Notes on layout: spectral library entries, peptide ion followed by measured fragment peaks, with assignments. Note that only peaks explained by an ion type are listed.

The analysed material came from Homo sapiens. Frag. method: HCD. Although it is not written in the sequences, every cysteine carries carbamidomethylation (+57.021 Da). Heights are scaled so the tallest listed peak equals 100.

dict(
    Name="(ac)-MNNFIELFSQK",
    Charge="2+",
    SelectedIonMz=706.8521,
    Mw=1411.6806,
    peakList=[(120.082, 13, "imm F"), (146.065, 14, "a1"), (147.114, 16, "y1"), (174.059, 33, "b1"), (201.099, 11, "internal NN-CO"), (229.095, 47, "internal NN"), (258.145, 12, "y2-NH3"), (288.104, 11, "b2"), (362.204, 63, "y3"), (402.145, 56, "b3"), (509.270, 27, "y4"), (549.216, 38, "b4"), (622.361, 38, "y5"), (751.404, 67, "y6"), (864.487, 100, "y7"), (1011.551, 13, "y8")]
)
Posterior probability: 99%

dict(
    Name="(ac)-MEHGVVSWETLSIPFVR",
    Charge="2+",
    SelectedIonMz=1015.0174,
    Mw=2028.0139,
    peakList=[(110.072, 31, "imm H"), (120.081, 4, "imm F"), (146.064, 2, "a1"), (175.119, 9, "y1"), (195.088, 5, "internal HG"), (249.099, 3, "internal EH-H2O"), (267.109, 6, "internal EH"), (294.156, 5, "internal HGV"), (324.131, 6, "internal EHG"), (393.222, 5, "internal HGVV"), (412.167, 14, "a3"), (423.199, 5, "internal EHGV"), (440.159, 61, "b3"), (497.182, 100, "b4"), (518.310, 84, "y4"), (568.257, 28, "a5"), (596.250, 93, "b5"), (631.391, 9, "y5"), (667.327, 5, "a6"), (695.316, 61, "b6"), (718.428, 22, "y6"), (764.344, 18, "b7-H2O"), (782.345, 16, "b7"), (831.508, 16, "y7"), (863.982, 29, "y15(2+)"), (932.563, 22, "y8"), (1006.010, 9, "parent-H2O(2+)"), (1006.511, 19, "parent-NH3(2+)"), (1061.603, 29, "y9"), (1097.479, 15, "b9"), (1180.521, 6, "b10-H2O"), (1247.682, 39, "y10"), (1334.711, 94, "y11"), (1380.624, 7, "b12-H2O"), (1433.778, 69, "y12"), (1493.704, 18, "b13-H2O"), (1532.860, 17, "y13"), (1589.862, 41, "y14"), (1590.870, 48, "y14 iso1")]
)
Posterior probability: 99%

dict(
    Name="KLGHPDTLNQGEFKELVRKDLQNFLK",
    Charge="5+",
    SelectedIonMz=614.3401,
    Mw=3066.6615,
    peakList=[(213.085, 37, "internal PD"), (260.195, 19, "y2"), (308.170, 67, "internal LGH"), (314.132, 20, "internal PDT"), (316.160, 28, "b6-NH3(2+)"), (375.198, 22, "b7(2+)"), (408.269, 18, "a4"), (419.237, 30, "b4-NH3"), (436.263, 100, "b4"), (480.250, 32, "b9-NH3(2+)"), (488.759, 21, "b9(2+)"), (593.342, 24, "y14(3+)"), (610.929, 48, "parent-NH3(5+)"), (611.132, 68, "parent-NH3(5+) iso1"), (611.329, 61, "parent-NH3(5+) iso2"), (655.361, 17, "y16(3+)"), (687.406, 24, "y11(2+)"), (687.912, 27, "y11(2+) iso1"), (698.060, 22, "y17(3+)"), (736.065, 23, "y18(3+)"), (736.399, 47, "y18(3+) iso1"), (742.932, 18, "y12-H2O(2+)"), (749.393, 19, "b7"), (751.933, 77, "y12(2+)"), (762.440, 22, "y6"), (807.448, 30, "y20(3+)"), (815.984, 43, "y13(2+)"), (845.783, 24, "y21(3+)"), (862.469, 18, "b8"), (878.133, 38, "y22(3+)"), (889.514, 40, "y14(2+)"), (954.031, 19, "y15(2+)"), (974.512, 23, "b25(3+)"), (982.544, 60, "y16(2+)"), (1103.600, 26, "y18(2+)")]
)
Posterior probability: 99%

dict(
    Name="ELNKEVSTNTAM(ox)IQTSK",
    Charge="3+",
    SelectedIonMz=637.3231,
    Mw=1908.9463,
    peakList=[(147.111, 18, "y1"), (198.085, 12, "internal TN-H2O"), (215.139, 67, "a2"), (216.096, 32, "internal TN"), (219.077, 9, "internal AM(ox)"), (225.122, 12, "b2-H2O"), (234.142, 41, "y2"), (242.148, 11, "internal IQ"), (243.131, 10, "b2"), (335.191, 73, "y3"), (389.185, 14, "y7-NH3(2+)"), (445.237, 17, "y4-H2O"), (446.222, 53, "y4-NH3"), (463.245, 41, "y4"), (467.253, 10, "b4-H2O"), (485.259, 9, "b4"), (549.768, 13, "b10-H2O(2+)"), (576.338, 79, "y5"), (596.296, 52, "b5-H2O"), (614.304, 19, "b5"), (659.370, 73, "y6-CH4SO"), (695.370, 73, "b6-H2O"), (713.377, 16, "b6"), (723.369, 94, "y6"), (724.359, 21, "b13(2+)"), (730.403, 52, "y7-CH4SO"), (782.396, 39, "b7-H2O"), (794.408, 100, "y7"), (831.446, 19, "y8-CH4SO"), (883.457, 15, "b8-H2O"), (895.448, 36, "y8"), (901.461, 15, "b8")]
)
Posterior probability: 99%

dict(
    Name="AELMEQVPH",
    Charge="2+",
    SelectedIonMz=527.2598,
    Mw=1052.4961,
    peakList=[(110.072, 13, "imm H"), (156.078, 20, "y1"), (169.135, 12, "internal VP-CO"), (173.093, 42, "a2"), (197.130, 2, "internal VP"), (201.089, 62, "b2"), (215.141, 3, "internal EL-CO"), (217.139, 16, "internal LM-CO"), (228.136, 1, "internal QV"), (233.096, 2, "internal ME-CO"), (235.121, 32, "y2-H2O"), (240.100, 3, "internal EQ-H2O"), (243.136, 2, "internal EL"), (245.134, 7, "internal LM"), (253.131, 100, "y2"), (258.111, 4, "internal EQ"), (261.092, 6, "internal ME"), (286.178, 2, "a3"), (296.162, 2, "b3-H2O"), (314.173, 19, "b3"), (339.168, 2, "internal EQV-H2O"), (352.200, 8, "y3"), (356.166, 2, "internal ELM-H2O"), (357.180, 2, "internal EQV"), (370.675, 3, "y6(2+)"), (374.177, 2, "internal ELM"), (389.152, 9, "internal MEQ"), (427.221, 2, "y7(2+)"), (462.249, 2, "y4-H2O"), (463.234, 5, "y4-NH3"), (480.261, 5, "y4"), (488.221, 4, "internal MEQV"), (502.236, 4, "internal LMEQ"), (591.294, 8, "y5-H2O"), (609.304, 19, "y5"), (740.345, 17, "y6"), (853.432, 7, "y7")]
)
Posterior probability: 99%